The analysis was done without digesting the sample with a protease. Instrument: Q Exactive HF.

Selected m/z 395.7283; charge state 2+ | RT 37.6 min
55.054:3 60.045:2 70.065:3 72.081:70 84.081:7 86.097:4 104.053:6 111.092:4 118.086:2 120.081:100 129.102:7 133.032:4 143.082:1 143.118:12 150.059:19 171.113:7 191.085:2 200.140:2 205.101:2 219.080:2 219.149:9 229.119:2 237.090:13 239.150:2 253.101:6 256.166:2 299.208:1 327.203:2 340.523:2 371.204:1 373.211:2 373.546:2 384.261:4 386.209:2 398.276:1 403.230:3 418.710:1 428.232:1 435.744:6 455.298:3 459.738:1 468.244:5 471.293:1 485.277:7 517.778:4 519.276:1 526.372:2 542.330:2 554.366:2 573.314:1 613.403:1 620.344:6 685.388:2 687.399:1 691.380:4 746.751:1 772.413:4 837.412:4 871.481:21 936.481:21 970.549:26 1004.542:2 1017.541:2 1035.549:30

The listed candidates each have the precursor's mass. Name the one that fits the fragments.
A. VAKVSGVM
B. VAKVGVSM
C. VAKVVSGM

B.

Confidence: 0.99
Peak assignments:
y1	150.059
y2	237.090
y6	620.344
y7	691.380
b2	171.113
b3	299.208
b4	398.276
b5	455.298
b6	554.366
y2-18	219.080
b5-18^2+	219.149
a2	143.118
a6	526.372
internal-VGV	256.166
internal-KVGV	384.261
immonium S	60.045
immonium V	72.081
immonium K-17	84.081
immonium M	104.053